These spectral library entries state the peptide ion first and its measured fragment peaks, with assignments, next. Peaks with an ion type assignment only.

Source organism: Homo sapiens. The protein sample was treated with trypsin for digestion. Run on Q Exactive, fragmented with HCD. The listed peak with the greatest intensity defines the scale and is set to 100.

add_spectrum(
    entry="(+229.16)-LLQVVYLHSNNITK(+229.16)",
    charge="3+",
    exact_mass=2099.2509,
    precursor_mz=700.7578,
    productMz=[136.076, 202.083, 225.098, 230.170, 242.150, 251.150, 315.259, 343.255, 376.276, 456.339, 477.323, 512.791, 513.284, 521.796, 556.404, 584.398, 590.407, 598.375, 641.892, 655.470, 683.466, 687.424, 704.450, 754.542, 755.936, 782.534, 801.468, 818.494, 887.517, 888.499, 905.527, 917.601, 945.597, 1030.689, 1042.583, 1058.682],
    rel_int=[38, 5, 13, 71, 5, 10, 12, 24, 52, 24, 61, 9, 6, 9, 4, 68, 18, 5, 5, 8, 90, 5, 20, 6, 5, 100, 8, 25, 5, 10, 47, 8, 75, 4, 16, 33],
    label=["immonium Y", "SN internal", "HS internal", "cleaved tag", "LQ internal", "LH internal", "a1", "b1", "y1", "b2", "y2", "y7-H2O^2", "y7-NH3^2", "y7^2", "a3", "b3", "y3", "b8^2", "b9^2", "a4", "b4", "y4-NH3", "y4", "a5", "b11^2", "b5", "y5-NH3", "y5", "y6-H2O", "y6-NH3", "y6", "a6", "b6", "a7", "y7", "b7"]
)
Confidence in the match: confident, 99%